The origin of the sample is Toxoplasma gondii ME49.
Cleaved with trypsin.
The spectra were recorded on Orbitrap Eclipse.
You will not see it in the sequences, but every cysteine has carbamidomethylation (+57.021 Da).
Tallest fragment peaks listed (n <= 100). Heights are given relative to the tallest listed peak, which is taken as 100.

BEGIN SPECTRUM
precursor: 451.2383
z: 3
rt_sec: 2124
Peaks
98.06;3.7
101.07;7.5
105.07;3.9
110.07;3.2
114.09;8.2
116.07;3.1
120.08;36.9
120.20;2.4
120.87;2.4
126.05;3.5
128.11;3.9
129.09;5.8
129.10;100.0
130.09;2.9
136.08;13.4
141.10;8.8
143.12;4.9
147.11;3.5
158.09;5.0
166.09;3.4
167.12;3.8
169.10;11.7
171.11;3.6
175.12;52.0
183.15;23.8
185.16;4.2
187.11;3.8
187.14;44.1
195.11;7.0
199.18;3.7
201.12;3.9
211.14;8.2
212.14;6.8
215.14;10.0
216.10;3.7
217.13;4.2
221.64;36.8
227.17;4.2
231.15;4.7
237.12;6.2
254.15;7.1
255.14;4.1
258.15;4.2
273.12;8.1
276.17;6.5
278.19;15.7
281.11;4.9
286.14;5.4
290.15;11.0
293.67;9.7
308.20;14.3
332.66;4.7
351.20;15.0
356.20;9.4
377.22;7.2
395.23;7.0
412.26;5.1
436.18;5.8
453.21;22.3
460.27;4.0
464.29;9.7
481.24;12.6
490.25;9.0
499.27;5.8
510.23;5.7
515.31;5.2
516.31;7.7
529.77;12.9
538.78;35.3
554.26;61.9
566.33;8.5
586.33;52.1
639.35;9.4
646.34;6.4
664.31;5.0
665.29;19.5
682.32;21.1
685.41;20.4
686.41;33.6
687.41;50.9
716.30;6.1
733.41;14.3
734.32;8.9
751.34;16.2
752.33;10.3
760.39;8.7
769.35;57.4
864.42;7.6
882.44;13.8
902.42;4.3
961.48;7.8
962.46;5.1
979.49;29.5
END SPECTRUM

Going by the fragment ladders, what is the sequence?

From precursor m/z 451.2383 and charge 3+, the neutral mass comes to 1350.693 Da.

The y-ion series, read from the C-terminus, with a start of 19.018 (water plus a proton):
y1 175.12: +156.10 = R
y2 290.15: +115.03 = D
y3 453.21: +163.06 = Y
y4 554.26: +101.05 = T
y5 682.32: +128.06 = Q
y6 769.35: +87.03 = S
y7 882.44: +113.09 = L/I
y8 979.49: +97.05 = P
Subtracting the last y ion from MH+: 372.21 = a gap that this step does not resolve

These singly charged ions give only part of the sequence: <gap 372.21>PLSQTYDR. Leu and Ile weigh the same, so both are written L.

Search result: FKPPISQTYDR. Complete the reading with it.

FKP accounts for the 372.21 gap (calc. 372.216).
Total: 1350.693 Da calculated, 1350.693 Da from the precursor.

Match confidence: 99%
Explained peaks:
* 175.12 = y1 +R
* 290.15 = y2 +D
* 453.21 = y3 +Y
* 554.26 = y4 +T
* 682.32 = y5 +Q
* 769.35 = y6 +S
* 882.44 = y7 +I
* 979.49 = y8 +P
* 490.25 = y8++
* 538.78 = y9++ +P
* 276.17 = b2 +FK
* 158.09 = y1-NH3
* 273.12 = y2-NH3
* 436.18 = y3-NH3
* 664.31 = y5-H2O
* 665.29 = y5-NH3
* 332.66 = y5-H2O++
* 751.34 = y6-H2O
* 752.33 = y6-NH3
* 864.42 = y7-H2O
* 961.48 = y8-H2O
* 962.46 = y8-NH3
* 481.24 = y8-H2O++
* 529.77 = y9-H2O++
* 356.20 = b3-NH3
* 566.33 = b5-NH3
* 167.12 = int PP-CO
* 183.15 = int PI-CO
* 195.11 = int PP
* 201.12 = int IS
* 211.14 = int PI
* 216.10 = int SQ
* 308.20 = int PPI
* 395.23 = int PPIS
* 101.07 = immonium Q
* 120.08 = immonium F
* 136.08 = immonium Y